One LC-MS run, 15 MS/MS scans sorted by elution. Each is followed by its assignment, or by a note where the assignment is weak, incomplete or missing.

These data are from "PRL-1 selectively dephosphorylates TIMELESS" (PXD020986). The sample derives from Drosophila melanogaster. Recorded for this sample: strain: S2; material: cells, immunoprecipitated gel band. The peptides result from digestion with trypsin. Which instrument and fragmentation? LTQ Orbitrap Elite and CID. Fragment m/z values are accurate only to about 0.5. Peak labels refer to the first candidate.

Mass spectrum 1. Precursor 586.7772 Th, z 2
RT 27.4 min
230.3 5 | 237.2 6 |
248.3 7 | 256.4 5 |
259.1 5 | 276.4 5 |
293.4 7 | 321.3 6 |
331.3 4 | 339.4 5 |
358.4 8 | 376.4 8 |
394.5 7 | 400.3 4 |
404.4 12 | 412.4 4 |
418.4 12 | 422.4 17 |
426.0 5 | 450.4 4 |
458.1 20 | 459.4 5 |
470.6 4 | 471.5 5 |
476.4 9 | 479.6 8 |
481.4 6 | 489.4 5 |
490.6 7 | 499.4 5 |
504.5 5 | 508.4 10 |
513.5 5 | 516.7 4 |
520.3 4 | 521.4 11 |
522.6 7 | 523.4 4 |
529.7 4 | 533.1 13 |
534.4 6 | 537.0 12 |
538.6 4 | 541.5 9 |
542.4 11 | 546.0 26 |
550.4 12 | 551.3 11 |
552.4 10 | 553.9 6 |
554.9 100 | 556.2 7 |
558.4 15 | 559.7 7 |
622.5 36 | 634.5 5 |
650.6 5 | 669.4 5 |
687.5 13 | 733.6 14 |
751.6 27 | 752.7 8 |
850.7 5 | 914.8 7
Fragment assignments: 259.1: b2, 376.4: y6²⁺, 422.4: y3, 458.1: y7²⁺, 508.4: y8²⁺, 521.4: y4, 551.3: b4, 622.5: y5, 751.6: y6, 752.7: y6+i
Interpretation: [+27.9949]-ETYETVM[+15.9949]KK
Probability correct: 60%
Runners-up: ET[+27.9949]YETVM[+15.9949]KK (30%)
Source protein: Period circadian protein (per, P07663)
Location: 438-446

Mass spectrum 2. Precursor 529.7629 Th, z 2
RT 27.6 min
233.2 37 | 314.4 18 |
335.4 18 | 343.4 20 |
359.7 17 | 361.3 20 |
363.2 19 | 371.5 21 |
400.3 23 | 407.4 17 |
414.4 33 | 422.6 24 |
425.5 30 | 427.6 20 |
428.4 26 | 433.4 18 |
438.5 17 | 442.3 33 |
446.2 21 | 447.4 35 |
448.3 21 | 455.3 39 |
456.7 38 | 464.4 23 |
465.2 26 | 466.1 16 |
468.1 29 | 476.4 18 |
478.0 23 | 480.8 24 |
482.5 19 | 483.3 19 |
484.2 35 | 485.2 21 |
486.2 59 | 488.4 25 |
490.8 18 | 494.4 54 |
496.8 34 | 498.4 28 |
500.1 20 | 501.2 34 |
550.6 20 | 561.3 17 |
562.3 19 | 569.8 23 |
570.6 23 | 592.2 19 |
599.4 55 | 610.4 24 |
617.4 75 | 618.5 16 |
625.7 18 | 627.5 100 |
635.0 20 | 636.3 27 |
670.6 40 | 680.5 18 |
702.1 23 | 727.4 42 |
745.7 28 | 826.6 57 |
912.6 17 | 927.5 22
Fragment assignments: 233.2: y2, 314.4: b4, 361.3: y3, 442.3: b6, 610.4: b8-NH3, 617.4: y6, 618.5: y6+i, 627.5: b8, 680.5: b9-H2O, 745.7: y8, 826.6: b10, 912.6: y10-H2O, 927.5: b11
Interpretation: GAGQGAGQAQTL
Probability correct: 99%
Runners-up: nothing close
Source protein: Period circadian protein (per, P07663)
Location: 80-91

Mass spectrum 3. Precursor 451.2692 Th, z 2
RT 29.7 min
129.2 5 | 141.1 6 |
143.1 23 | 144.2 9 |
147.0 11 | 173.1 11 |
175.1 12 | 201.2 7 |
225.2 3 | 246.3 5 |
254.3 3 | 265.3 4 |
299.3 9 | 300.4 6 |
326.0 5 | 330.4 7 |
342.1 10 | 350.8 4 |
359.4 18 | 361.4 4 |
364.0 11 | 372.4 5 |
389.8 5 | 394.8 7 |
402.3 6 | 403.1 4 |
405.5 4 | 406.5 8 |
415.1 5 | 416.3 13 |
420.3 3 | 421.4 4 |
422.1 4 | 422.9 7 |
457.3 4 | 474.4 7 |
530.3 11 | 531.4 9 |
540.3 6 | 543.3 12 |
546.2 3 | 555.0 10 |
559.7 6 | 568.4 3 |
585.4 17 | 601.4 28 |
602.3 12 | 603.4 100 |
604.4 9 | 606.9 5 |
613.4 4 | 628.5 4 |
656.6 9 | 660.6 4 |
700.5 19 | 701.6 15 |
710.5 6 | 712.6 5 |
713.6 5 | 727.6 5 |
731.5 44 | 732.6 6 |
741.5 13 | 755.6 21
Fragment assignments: 129.2: y1-H2O, 143.1: a1, 246.3: y2, 299.3: b2, 359.4: y3, 457.3: y4-NH3, 474.4: y4, 543.3: b4, 585.4: y5-H2O, 603.4: y5, 604.4: y5+i, 628.5: a5, 656.6: b5, 731.5: y6, 732.6: y6+i, 755.6: b6
Interpretation: [+57.0215]-IKEDIVK
Probability correct: 50%
Runners-up: IK[+57.0215]EDIVK (20%)

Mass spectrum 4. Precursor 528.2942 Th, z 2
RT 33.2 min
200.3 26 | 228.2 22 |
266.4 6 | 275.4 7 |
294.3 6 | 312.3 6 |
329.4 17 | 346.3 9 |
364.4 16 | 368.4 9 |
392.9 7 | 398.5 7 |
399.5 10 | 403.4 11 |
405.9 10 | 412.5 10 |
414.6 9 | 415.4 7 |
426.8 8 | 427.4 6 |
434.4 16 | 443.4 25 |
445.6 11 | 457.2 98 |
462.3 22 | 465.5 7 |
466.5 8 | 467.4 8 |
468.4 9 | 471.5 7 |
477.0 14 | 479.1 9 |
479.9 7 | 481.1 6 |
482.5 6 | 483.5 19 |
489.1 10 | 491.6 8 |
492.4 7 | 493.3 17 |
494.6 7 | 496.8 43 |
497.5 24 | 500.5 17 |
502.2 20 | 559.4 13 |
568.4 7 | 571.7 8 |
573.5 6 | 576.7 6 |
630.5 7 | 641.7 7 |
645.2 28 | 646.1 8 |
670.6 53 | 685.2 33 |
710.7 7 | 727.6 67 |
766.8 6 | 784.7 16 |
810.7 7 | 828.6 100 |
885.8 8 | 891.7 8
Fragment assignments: 200.3: a2 or y2-H2O, 228.2: b2, 275.4: y3, 329.4: b3, 346.3: y4, 364.4: y9²⁺, 368.4: b4-H2O, 427.4: y5-H2O, 445.6: y5, 465.5: b5-H2O, 471.5: y11²⁺, 483.5: b5, 573.5: y7, 670.6: y8, 727.6: y9, 828.6: y10, 891.7: b11-H2O
Interpretation: [+57.0215]-GLTGPAGVAGAK
Probability correct: 75%
Runners-up: nothing close

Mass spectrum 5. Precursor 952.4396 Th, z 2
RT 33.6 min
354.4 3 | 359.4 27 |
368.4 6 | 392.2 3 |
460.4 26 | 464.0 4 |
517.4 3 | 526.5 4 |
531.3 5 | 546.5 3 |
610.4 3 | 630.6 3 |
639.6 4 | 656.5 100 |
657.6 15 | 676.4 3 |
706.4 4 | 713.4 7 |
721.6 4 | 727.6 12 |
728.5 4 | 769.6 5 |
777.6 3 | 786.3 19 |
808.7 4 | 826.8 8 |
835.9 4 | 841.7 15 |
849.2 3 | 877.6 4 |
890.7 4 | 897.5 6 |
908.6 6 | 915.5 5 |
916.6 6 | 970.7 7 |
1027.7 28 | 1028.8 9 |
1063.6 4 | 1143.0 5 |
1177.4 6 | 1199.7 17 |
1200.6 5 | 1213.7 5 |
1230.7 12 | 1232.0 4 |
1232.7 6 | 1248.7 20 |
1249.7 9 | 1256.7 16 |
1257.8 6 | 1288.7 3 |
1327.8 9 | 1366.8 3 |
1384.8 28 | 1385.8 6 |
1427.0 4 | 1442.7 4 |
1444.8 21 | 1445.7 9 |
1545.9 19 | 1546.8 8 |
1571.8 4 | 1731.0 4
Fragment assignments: 359.4: y3, 460.4: y4, 656.5: y6, 657.6: y6+i, 721.6: y15²⁺, 727.6: y7, 728.5: y7+i, 786.3: y16²⁺, 841.7: y8, 877.6: b9, 916.6: b10-H2O, 970.7: y9, 1027.7: y10, 1028.8: y10+i, 1063.6: b11, 1199.7: y11, 1200.6: y11+i, 1230.7: b13-H2O, 1248.7: b13, 1249.7: b13+i, 1256.7: y12, 1257.8: y12+i, 1327.8: y13, 1366.8: y14-H2O, 1384.8: y14, 1385.8: y14+i, 1444.8: b15, 1445.7: b15+i, 1545.9: b16, 1546.8: b16+i
Interpretation: AYVEGGAGD[+57.0215]GENAPVTPSR
Probability correct: 40%
Runners-up: [+57.0215]-AYVEGGAGDGENAPVTPSR (20%); AYVE[+57.0215]GGAGDGENAPVTPSR (10%)

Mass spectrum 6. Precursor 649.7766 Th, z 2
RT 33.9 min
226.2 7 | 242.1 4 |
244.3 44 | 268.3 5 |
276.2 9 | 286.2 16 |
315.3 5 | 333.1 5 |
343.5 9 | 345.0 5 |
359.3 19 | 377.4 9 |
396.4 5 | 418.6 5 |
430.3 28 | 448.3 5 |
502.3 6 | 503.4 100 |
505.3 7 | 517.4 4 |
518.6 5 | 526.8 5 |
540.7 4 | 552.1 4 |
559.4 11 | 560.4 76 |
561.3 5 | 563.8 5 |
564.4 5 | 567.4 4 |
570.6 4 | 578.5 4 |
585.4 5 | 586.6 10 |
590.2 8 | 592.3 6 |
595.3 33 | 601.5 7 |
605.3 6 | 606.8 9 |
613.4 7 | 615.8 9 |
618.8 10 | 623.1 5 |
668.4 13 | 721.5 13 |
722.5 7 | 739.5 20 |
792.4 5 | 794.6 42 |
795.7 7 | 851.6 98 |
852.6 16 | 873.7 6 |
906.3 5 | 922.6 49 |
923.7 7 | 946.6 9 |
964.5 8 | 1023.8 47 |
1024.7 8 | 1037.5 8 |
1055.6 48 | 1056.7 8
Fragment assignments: 226.2: y2-H2O, 244.3: y2, 276.2: b2, 343.5: y3, 359.3: b3-H2O, 377.4: b3, 430.3: b4-H2O, 448.3: b4, 503.4: y4, 505.3: b5, 560.4: y5, 561.3: y5+i, 668.4: b6, 721.5: b7-H2O, 739.5: b7, 794.6: y7, 795.7: y7+i, 851.6: y8, 852.6: y8+i, 922.6: y9, 923.7: y9+i, 1023.8: y10, 1024.7: y10+i, 1037.5: b10-H2O, 1055.6: b10, 1056.7: b10+i
Interpretation: N[+0.9840]C[+57.0215]TAGYAGC[+57.0215]VPK
Probability correct: 99%
Runners-up: nothing close

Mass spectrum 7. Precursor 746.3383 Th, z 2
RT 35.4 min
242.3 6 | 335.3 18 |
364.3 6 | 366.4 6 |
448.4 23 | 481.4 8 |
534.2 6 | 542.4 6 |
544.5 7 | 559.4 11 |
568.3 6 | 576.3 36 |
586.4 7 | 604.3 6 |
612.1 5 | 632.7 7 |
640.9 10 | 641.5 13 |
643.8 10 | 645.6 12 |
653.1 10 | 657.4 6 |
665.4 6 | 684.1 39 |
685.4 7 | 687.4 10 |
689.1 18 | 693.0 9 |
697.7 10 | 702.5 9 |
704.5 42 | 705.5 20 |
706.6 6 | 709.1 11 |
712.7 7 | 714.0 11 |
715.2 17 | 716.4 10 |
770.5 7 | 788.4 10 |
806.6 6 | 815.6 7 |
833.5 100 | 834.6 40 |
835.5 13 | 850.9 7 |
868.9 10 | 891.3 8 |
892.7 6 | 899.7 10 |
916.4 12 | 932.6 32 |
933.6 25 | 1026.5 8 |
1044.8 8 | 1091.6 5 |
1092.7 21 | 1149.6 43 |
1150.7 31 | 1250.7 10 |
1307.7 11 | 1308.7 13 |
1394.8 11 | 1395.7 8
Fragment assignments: 242.3: b3, 335.3: y2, 448.4: y3, 542.4: b6-H2O, 559.4: y4-NH3, 576.3: y4, 641.5: b7-H2O, 645.6: y11-H2O²⁺, 687.4: y5-NH3, 689.1: y12-H2O²⁺, 704.5: y5, 705.5: y5+i, 770.5: b8-H2O, 788.4: b8, 815.6: y6-H2O, 833.5: y6, 834.6: y6+i, 916.4: b9, 932.6: y7, 933.6: y7+i, 1026.5: b10-H2O, 1044.8: b10, 1092.7: y8, 1149.6: y9, 1150.7: y9+i, 1250.7: y10, 1307.7: y11, 1394.8: y12, 1395.7: y12+i
Interpretation: PSGTGC[+57.0215]VEQQIC[+57.0215]R
Probability correct: 99%
Runners-up: nothing close
Source protein: Period circadian protein (per, P07663)
Location: 108-120

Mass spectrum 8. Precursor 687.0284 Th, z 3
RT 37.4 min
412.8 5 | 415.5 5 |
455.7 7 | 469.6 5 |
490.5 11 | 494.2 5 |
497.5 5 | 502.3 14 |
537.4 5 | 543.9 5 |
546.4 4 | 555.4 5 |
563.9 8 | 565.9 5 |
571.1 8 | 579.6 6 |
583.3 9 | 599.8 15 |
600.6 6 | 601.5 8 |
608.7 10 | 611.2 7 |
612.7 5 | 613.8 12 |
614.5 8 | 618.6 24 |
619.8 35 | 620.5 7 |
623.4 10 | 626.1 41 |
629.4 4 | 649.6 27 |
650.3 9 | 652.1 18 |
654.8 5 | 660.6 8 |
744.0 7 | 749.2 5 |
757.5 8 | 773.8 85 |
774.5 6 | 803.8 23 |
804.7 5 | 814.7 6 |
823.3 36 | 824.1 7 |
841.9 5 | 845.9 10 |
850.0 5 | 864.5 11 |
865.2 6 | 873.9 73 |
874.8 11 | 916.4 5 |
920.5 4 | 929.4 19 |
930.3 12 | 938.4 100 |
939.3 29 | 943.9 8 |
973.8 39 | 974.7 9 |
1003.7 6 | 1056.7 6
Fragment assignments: 415.5: b4, 490.5: y4, 579.6: b11²⁺, 618.6: y5, 626.1: y16³⁺, 649.6: y17³⁺, 652.1: y11²⁺, 757.5: b7, 773.8: y13²⁺, 803.8: y6, 804.7: y6+i, 823.3: y14²⁺, 873.9: y15²⁺, 938.4: y16²⁺, 973.8: y17²⁺, 1003.7: y8, 1056.7: b10
Interpretation: LAETVSRPSDTVK[+57.0215]QEVSR
Probability correct: 85%
Runners-up: nothing close
Source protein: Period circadian protein (per, P07663)
Location: 534-551

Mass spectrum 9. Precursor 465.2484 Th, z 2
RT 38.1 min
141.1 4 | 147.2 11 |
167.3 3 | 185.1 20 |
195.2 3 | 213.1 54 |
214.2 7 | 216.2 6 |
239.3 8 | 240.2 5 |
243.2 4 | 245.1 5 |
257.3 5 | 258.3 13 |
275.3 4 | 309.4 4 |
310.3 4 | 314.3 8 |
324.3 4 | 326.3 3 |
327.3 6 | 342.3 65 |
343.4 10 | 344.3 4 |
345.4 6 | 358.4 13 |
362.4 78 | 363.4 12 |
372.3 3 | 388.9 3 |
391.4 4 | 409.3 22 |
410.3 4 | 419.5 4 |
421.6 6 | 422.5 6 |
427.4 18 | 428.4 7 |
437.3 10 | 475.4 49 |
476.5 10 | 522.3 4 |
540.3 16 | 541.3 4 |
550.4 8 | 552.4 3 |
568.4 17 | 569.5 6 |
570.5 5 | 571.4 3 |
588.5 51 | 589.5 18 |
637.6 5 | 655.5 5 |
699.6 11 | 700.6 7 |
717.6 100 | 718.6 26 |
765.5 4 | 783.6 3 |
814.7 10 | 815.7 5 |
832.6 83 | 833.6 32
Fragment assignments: 147.2: y1, 185.1: a2, 195.2: b2-H2O, 213.1: b2, 257.3: y2-H2O, 258.3: y2-NH3, 275.3: y2, 314.3: a3, 324.3: b3-H2O, 342.3: b3, 345.4: y3-NH3, 362.4: y3, 363.4: y3+i, 437.3: b4-H2O, 475.4: y4, 476.5: y4+i, 550.4: b5-H2O, 568.4: b5, 569.5: b5+i, 588.5: y5, 589.5: y5+i, 655.5: b6, 699.6: y6-H2O, 717.6: y6, 718.6: y6+i, 765.5: b7-H2O, 783.6: b7, 832.6: y7, 833.6: y7+i
Interpretation: PDEILSQK
Probability correct: 99%
Runners-up: nothing close
Source protein: Period circadian protein (per, P07663)
Location: 380-387

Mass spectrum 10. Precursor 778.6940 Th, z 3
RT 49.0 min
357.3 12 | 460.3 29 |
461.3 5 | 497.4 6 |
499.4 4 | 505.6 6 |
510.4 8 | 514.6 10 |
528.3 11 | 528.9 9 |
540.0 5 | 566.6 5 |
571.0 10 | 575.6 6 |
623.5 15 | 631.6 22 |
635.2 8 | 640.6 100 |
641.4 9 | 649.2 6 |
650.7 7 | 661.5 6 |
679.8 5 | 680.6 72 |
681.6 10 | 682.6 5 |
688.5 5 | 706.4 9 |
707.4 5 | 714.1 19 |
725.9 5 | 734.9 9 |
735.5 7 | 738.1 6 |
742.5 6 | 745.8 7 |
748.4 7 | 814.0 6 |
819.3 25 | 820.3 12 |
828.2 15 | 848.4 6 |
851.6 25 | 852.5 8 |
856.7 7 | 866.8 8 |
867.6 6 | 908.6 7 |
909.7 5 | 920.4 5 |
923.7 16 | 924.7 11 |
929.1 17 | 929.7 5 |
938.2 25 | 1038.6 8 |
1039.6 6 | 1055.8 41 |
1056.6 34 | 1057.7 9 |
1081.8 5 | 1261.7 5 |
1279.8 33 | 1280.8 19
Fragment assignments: 460.3: y4, 461.3: y4+i, 566.6: b6-H2O, 623.5: y5, 631.6: y13-H2O²⁺, 640.6: y13²⁺, 649.2: b14²⁺, 680.6: y6, 681.6: y6+i, 706.4: b15²⁺, 714.1: y14²⁺, 734.9: b16²⁺, 742.5: y15²⁺, 819.3: b18-H2O²⁺, 828.2: b18²⁺, 851.6: b9, 852.5: b9+i, 856.7: b19²⁺, 866.8: y8, 908.6: b10, 923.7: y9, 924.7: y9+i, 929.1: b20-H2O²⁺, 938.2: b20²⁺, 1038.6: y10, 1039.6: y10+i, 1055.8: b11, 1056.6: b11+i, 1081.8: y22²⁺, 1261.7: y13-H2O, 1279.8: y13, 1280.8: y13+i
Interpretation: GDRGPTGPIGFP[+15.9949]GADGSVGYP[+15.9949]GDR
Probability correct: 70%
Runners-up: nothing close

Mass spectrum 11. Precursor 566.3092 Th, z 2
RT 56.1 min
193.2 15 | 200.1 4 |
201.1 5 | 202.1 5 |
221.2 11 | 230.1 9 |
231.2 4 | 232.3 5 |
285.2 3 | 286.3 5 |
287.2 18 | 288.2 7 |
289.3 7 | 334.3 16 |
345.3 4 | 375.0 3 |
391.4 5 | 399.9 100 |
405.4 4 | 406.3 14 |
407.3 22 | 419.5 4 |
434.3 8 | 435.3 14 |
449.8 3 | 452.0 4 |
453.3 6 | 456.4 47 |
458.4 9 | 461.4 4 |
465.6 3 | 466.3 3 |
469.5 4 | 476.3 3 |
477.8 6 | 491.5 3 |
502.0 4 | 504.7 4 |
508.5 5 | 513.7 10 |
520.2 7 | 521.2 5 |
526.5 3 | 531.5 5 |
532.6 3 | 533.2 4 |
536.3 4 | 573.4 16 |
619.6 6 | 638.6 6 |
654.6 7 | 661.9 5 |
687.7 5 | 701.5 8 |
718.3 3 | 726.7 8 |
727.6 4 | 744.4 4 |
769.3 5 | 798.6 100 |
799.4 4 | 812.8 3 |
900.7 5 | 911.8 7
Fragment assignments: 193.2: a2, 221.2: b2, 232.3: y2, 287.2: y5²⁺, 334.3: b3, 345.3: y3, 399.9: y7²⁺, 456.4: y8²⁺, 458.4: y4, 573.4: y5, 701.5: y6, 798.6: y7
Interpretation: GYLPQDLIGR
Probability correct: 99%
Runners-up: nothing close
Source protein: Period circadian protein (per, P07663)
Location: 413-422

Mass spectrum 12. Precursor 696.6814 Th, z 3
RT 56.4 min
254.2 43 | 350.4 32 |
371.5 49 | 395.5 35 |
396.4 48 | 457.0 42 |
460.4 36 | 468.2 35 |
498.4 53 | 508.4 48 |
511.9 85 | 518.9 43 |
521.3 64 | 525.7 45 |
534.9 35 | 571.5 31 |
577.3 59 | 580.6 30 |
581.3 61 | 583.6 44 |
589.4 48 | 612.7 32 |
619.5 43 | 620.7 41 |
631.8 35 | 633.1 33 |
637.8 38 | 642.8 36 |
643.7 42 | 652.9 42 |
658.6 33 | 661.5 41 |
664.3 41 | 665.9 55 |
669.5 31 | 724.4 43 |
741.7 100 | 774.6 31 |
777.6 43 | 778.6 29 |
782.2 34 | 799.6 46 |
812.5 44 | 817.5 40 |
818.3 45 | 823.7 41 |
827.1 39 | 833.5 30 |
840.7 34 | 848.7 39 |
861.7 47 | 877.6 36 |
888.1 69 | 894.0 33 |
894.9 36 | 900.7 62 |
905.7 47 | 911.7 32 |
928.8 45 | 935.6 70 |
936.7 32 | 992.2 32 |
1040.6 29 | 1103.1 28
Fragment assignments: 581.3: y11²⁺, 589.4: y5, 777.6: y7, 848.7: y8, 888.1: y18²⁺, 935.6: y9, 936.7: y9+i, 1040.6: b12
Interpretation: GAGQGAGQAQTLISASTS[+27.9949]LEGR
Probability correct: 35%
Runners-up: nothing close

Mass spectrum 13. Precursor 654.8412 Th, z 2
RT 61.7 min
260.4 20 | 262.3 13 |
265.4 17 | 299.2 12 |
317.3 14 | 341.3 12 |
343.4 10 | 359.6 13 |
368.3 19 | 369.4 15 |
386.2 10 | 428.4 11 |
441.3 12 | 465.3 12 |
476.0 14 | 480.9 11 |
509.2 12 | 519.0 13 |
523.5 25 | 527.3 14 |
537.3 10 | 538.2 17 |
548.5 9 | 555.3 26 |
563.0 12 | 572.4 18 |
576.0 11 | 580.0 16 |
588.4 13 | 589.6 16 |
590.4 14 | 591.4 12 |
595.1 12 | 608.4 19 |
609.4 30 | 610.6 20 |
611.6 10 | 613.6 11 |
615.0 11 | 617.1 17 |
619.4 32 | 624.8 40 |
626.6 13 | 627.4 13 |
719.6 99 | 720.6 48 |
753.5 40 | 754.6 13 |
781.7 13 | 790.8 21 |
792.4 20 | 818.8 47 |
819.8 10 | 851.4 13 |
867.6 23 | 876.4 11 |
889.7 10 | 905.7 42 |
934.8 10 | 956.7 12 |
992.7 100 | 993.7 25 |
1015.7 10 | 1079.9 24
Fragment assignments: 260.4: y2, 299.2: b3-H2O, 317.3: b3, 359.6: y3, 386.2: b4-H2O, 572.4: y5 or b6-H2O, 719.6: y6, 720.6: y6+i, 818.8: y7, 819.8: y7+i, 851.4: b8, 905.7: y8, 992.7: y9, 993.7: y9+i, 1079.9: y10
Interpretation: NN[+0.9840]SSSVFNVVLK
Probability correct: 55%
Runners-up: N[+0.9840]NSSSVFNVVLK (45%)

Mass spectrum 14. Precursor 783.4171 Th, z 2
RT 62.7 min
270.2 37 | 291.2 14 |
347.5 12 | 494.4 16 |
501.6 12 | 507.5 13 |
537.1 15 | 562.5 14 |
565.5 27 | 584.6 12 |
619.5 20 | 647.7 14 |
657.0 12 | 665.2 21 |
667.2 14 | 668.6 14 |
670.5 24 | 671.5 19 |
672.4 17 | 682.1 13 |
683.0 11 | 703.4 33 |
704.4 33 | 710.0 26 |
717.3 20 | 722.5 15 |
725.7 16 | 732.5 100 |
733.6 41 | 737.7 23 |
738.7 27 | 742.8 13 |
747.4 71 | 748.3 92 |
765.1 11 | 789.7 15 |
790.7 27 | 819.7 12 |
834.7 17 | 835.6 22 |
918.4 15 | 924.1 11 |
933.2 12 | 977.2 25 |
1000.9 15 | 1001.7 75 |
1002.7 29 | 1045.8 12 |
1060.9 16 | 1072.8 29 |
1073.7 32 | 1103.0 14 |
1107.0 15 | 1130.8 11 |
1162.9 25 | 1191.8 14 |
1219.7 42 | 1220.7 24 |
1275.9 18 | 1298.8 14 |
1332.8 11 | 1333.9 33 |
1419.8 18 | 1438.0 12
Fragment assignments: 347.5: y3, 494.4: y4, 565.5: y5, 619.5: b4, 732.5: b5, 733.6: b5+i, 1001.7: b8, 1002.7: b8+i, 1072.8: b9, 1219.7: b10, 1220.7: b10+i, 1332.8: b11, 1419.8: b12
Interpretation: RYE[+57.0215]LIGPDAFISK
Probability correct: 55%
Runners-up: [+57.0215]-RYELIGPDAFISK (15%)

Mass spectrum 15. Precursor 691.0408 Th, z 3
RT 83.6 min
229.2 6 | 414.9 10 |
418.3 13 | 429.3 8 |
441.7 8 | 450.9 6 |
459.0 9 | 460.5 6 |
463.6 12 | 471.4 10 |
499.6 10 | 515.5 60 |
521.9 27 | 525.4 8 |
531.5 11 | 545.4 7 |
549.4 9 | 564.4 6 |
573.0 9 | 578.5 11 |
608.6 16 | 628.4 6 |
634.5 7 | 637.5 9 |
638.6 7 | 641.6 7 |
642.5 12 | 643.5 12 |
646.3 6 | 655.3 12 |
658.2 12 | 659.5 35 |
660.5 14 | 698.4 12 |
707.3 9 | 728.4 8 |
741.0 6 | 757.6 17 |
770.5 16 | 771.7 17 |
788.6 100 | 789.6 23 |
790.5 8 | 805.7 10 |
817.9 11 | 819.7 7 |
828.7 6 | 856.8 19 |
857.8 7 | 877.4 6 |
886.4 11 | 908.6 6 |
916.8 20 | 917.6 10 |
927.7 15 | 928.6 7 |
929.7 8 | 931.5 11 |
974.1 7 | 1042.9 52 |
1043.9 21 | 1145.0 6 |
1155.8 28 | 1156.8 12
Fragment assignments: 414.9: y7²⁺, 545.4: y4, 573.0: b11²⁺, 658.2: b13²⁺, 707.3: b14²⁺, 757.6: y6, 927.7: y8, 928.6: y8+i
Interpretation: LSDGKPNMAETVAVIERLK
Probability correct: 30%
Runners-up: nothing close